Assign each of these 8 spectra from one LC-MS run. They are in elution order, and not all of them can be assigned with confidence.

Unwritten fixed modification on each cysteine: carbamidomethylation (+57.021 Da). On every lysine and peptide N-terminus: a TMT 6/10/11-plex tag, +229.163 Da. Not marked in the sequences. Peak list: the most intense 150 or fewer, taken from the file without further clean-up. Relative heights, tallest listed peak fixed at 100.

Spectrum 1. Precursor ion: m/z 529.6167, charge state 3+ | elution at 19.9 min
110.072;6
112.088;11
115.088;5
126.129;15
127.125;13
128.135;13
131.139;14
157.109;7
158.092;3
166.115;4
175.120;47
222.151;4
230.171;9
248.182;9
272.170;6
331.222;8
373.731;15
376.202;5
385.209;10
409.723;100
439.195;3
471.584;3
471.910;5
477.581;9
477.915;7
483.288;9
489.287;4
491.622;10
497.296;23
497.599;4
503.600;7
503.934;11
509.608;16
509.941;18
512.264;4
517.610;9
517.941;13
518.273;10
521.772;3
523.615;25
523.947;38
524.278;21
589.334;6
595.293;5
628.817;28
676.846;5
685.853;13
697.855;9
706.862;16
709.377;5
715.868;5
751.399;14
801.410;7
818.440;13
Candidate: GRYPDHSVDRR (strong)
Calculated monoisotopic mass: 1585.8276 Da
Bonds covered: 5 of 10
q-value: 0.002
Peak annotations:
- y(1) +R, 175.120
- y(2) +R, 331.222
- y(2)^2, 166.115
- y(6)^2, 385.209
- b(2)^2 +GR, 222.151
- b(5) +YPD, 818.440
- b(5)^2, 409.723
- b(7)^2 +HS, 521.772
- b(9)^2 +VD, 628.817
- b(10)^2 +R, 706.862
- y(1)-H2O, 157.109
- y(1)-NH3, 158.092
- y(6)-H2O, 751.399
- y(6)-H2O^2, 376.202
- b(3)-NH3, 589.334
- b(5)-NH3, 801.410
- parent-H2O^3, 523.615
- parent-NH3^3, 523.947
- internal DHSV, 439.195
- Imm-H, 110.072
- Imm-R-NH3, 112.088
- tag ion, 230.171
- reporter ion, 126.129
- reporter ion, 127.125
- reporter ion, 128.135
- reporter ion, 131.139
- parent-NH3^3 isotope, 524.278

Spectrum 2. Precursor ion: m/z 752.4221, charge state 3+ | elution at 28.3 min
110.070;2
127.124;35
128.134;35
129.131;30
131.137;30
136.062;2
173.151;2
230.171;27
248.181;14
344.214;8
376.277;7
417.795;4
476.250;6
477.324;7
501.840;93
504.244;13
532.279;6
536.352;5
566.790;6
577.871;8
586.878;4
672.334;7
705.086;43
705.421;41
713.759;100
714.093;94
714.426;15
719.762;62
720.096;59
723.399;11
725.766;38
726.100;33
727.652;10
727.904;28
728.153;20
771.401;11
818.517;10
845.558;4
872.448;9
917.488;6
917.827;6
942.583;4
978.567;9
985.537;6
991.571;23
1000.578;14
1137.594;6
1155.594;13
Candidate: NCPAVTLTS[Phospho]PAKTK (very strong)
Calculated monoisotopic mass: 2254.2365 Da
Bonds covered: 10 of 13
Peak annotations:
- y(1) +K, 376.277
- y(2) +T, 477.324
- y(3)^2 +K, 417.795
- y(5)^2 +PA, 501.840
- b(1) +N, 344.214
- b(2) +C, 504.244
- b(4) +PA, 672.334
- b(5) +V, 771.401
- b(6) +T, 872.448
- b(7) +L, 985.537
- y(6)-H3PO4^2, 536.352
- y(7)-H3PO4^2, 586.878
- b(9)-H3PO4, 1155.594
- a(2), 476.250
- parent-H3PO4^3, 719.762
- tag ion, 230.171
- reporter ion, 127.124
- reporter ion, 128.134
- reporter ion, 129.131
- reporter ion, 131.137
- parent-H3PO4^3 isotope, 720.096

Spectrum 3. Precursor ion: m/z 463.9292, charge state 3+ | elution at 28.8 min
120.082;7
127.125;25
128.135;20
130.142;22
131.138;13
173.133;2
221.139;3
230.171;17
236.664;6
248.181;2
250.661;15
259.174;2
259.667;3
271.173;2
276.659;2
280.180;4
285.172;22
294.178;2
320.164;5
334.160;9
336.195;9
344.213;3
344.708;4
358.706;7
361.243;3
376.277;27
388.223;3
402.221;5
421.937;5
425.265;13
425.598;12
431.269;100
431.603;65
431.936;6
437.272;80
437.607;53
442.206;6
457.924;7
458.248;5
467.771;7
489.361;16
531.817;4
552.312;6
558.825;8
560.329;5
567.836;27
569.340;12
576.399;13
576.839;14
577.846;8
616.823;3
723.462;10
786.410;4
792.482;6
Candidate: NRS[Phospho]FSLK (very strong)
Calculated monoisotopic mass: 1388.7583 Da
Bonds covered: 5 of 6
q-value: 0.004
Peak annotations:
- y(1) +K, 376.277
- y(2) +L, 489.361
- y(4) +FS, 723.462
- b(1) +N, 344.213
- b(2)^2 +R, 250.661
- b(3)^2 +S[Phospho], 334.160
- y(5)-H3PO4, 792.482
- b(3)-H3PO4, 569.340
- b(3)-H3PO4^2, 285.172
- b(4)-H3PO4^2, 358.706
- b(5)-H3PO4^2, 402.221
- b(5)-H2O^2, 442.206
- parent-H3PO4^3, 431.269
- parent-H2O^3, 457.924
- parent-NH3^3, 458.248
- Imm-F, 120.082
- tag ion, 230.171
- reporter ion, 127.125
- reporter ion, 128.135
- reporter ion, 130.142
- reporter ion, 131.138
- parent-H3PO4^3 isotope, 431.603
- parent-H3PO4^3 2nd isotope, 431.936

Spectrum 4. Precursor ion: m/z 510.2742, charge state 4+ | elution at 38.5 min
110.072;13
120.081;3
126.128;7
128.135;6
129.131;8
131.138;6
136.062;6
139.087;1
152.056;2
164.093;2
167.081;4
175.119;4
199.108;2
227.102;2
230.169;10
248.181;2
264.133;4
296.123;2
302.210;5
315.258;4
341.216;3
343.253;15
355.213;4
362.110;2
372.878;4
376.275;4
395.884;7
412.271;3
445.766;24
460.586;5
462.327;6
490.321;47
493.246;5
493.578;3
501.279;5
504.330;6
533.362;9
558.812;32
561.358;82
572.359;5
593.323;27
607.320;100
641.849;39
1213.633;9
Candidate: LFAPPS[Phospho]PETGEAKR (very strong)
Calculated monoisotopic mass: 2037.0702 Da
Bonds covered: 7 of 13
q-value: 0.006
Peak annotations:
- y(1) +R, 175.119
- y(3)^2 +AK, 302.210
- y(6)^2 +TGE, 445.766
- y(8)^2 +PE, 558.812
- y(8)^3, 372.878
- y(11)^3 +PPS[Phospho], 493.246
- b(1) +L, 343.253
- b(2) +F, 490.321
- b(3) +A, 561.358
- y(7)-H2O^2, 501.279
- y(9)-H3PO4^2, 593.323
- y(10)-H3PO4^2, 641.849
- a(1), 315.258
- a(2), 462.327
- a(3), 533.362
- internal PE-CO, 199.108
- internal PE, 227.102
- internal PPS[Phospho], 362.110
- Imm-F, 120.081
- tag ion, 230.169
- reporter ion, 126.128
- reporter ion, 128.135
- reporter ion, 129.131
- reporter ion, 131.138
- y(11)^3 isotope, 493.578

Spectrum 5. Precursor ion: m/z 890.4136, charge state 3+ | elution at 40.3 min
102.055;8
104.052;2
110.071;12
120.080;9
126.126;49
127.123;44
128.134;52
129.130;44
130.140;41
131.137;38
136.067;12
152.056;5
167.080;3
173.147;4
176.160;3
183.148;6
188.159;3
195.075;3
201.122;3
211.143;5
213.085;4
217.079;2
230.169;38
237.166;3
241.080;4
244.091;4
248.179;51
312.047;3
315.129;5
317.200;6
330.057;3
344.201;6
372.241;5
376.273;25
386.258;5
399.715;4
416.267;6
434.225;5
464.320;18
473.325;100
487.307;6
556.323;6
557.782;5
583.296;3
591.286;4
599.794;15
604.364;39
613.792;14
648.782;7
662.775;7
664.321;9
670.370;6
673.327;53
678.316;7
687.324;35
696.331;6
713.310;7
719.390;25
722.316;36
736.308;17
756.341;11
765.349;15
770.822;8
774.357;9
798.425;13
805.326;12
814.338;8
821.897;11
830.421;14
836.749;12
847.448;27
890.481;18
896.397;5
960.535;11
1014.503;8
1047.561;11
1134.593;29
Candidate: SVAS[Phospho]NQSEM[Oxidation]EFSSLQDMPK (very strong)
Calculated monoisotopic mass: 2668.2167 Da
Bonds covered: 12 of 18
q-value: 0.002
Peak annotations:
- y(1) +K, 376.273
- y(2) +P, 473.325
- y(2)^2, 237.166
- y(3) +M, 604.364
- y(4) +D, 719.390
- y(5) +Q, 847.448
- y(6) +L, 960.535
- y(7) +S, 1047.561
- y(8) +S, 1134.593
- b(1) +S, 317.200
- b(2) +V, 416.267
- b(3) +A, 487.307
- b(6) +S[Phospho]NQ, 896.397
- y(5)-NH3, 830.421
- b(4)-H3PO4, 556.323
- b(5)-H3PO4, 670.370
- b(6)-H3PO4, 798.425
- b(8)-H3PO4, 1014.503
- Imm-E, 102.055
- Imm-M, 104.052
- Imm-F, 120.080
- tag ion, 230.169
- reporter ion, 126.126
- reporter ion, 127.123
- reporter ion, 128.134
- reporter ion, 129.130
- reporter ion, 130.140
- reporter ion, 131.137

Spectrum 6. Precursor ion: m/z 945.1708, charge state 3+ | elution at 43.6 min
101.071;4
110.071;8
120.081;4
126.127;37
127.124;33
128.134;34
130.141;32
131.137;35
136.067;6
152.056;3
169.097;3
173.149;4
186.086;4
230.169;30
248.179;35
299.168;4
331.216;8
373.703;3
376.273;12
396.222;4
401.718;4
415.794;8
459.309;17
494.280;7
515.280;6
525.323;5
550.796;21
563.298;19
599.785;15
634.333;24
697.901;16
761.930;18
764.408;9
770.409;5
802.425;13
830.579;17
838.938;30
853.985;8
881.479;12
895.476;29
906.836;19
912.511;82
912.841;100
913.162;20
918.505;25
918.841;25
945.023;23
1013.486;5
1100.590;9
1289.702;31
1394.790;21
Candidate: TYS[Phospho]APAINAIQGGSFESPKK (very strong)
Calculated monoisotopic mass: 2832.5031 Da
Bonds covered: 9 of 19
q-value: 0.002
Peak annotations:
- y(1) +K, 376.273
- y(3) +PK, 830.579
- y(3)^2, 415.794
- y(4)^2 +S, 459.309
- y(9), 1394.790
- y(9)^2, 697.901
- y(10)^2 +Q, 761.930
- y(12)^2 +AI, 853.985
- b(1) +T, 331.216
- b(2) +Y, 494.280
- b(7), 1013.486
- b(3)-H3PO4, 563.298
- b(4)-H3PO4, 634.333
- b(6)-H3PO4, 802.425
- b(9)-H3PO4, 1100.590
- parent-H3PO4^3, 912.511
- internal AP, 169.097
- internal NA, 186.086
- internal AIN, 299.168
- internal PAIN, 396.222
- Imm-Q, 101.071
- Imm-F, 120.081
- tag ion, 230.169
- reporter ion, 126.127
- reporter ion, 127.124
- reporter ion, 128.134
- reporter ion, 130.141
- reporter ion, 131.137
- parent-H3PO4^3 isotope, 912.841

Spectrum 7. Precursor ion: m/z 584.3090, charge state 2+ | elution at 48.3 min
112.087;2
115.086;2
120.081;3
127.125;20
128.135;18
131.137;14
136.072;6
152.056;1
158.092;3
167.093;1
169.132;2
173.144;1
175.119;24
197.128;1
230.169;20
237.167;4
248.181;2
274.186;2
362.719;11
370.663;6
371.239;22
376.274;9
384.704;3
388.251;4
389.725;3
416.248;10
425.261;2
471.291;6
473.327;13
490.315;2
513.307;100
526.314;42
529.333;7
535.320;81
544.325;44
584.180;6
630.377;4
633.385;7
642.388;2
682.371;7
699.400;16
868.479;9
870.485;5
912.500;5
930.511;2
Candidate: WLTS[Phospho]PVR (very strong)
Calculated monoisotopic mass: 1166.6052 Da
Bonds covered: 6 of 6
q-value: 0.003
Peak annotations:
- y(1) +R, 175.119
- y(2) +V, 274.186
- y(3) +P, 371.239
- b(1) +W, 416.248
- b(2) +L, 529.333
- b(3) +T, 630.377
- y(1)-NH3, 158.092
- b(4)-H3PO4, 699.400
- a(1), 388.251
- parent-H3PO4^2, 535.320
- Imm-R-NH3, 112.087
- tag ion, 230.169
- reporter ion, 127.125
- reporter ion, 128.135
- reporter ion, 131.137

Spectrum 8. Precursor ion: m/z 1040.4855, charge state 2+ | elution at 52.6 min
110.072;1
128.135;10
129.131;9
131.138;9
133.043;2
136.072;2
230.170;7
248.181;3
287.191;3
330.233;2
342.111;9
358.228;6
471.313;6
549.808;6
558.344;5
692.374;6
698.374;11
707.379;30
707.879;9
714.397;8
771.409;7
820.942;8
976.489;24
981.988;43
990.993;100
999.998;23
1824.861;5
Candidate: GALSSS[Phospho]LRDLSDAGVCY (weak); alternatively GALSS[Phospho]SLRDLSDAGVCY (weak)
Peak annotations for the leading candidate:
- y(2) +CY, 342.111
- b(1) +G, 287.191
- b(2) +A, 358.228
- b(3) +L, 471.313
- b(4) +S, 558.344
- b(6)-H3PO4, 714.397
- b(9)-H3PO4^2, 549.808
- b(12)-H3PO4^2, 707.379
- b(14)-H3PO4^2, 771.409
- b(15)-H3PO4^2, 820.942
- a(2), 330.233
- Imm-C(cam), 133.043
- tag ion, 230.170
- reporter ion, 128.135
- reporter ion, 129.131
- reporter ion, 131.138
- b(12)-H3PO4^2 isotope, 707.879

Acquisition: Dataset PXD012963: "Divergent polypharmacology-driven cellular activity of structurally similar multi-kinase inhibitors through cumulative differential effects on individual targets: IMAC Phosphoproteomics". The sample under study is from Homo sapiens. The study compares two structurally related multi-kinase inhibitors, foretinib and cabozantinib, in lung cancer cells to explain their different anticancer activity. This dataset holds IMAC phosphoproteomics of H1155 cells treated with either drug or DMSO in duplicate, with all six samples combined in one TMT 6-plex pool and split into fractions. H1155 cells treated 3 h with 1 µM drug or DMSO; TMT 6-plex labelling, basic pH reversed-phase fractionation into 12 fractions, IMAC phosphopeptide enrichment; nano C18 LC, 120 min gradient, Q Exactive Plus data-dependent MS/MS. The sample: strain: NCI-H1155; material: cells; health: lung cancer cell line; dose: 1 µM; time: 3 h; extract: IMAC phosphopeptide enrichment; tmt channels: DMSO vehicle, foretinib, cabozantinib (duplicates each). Protease: trypsin.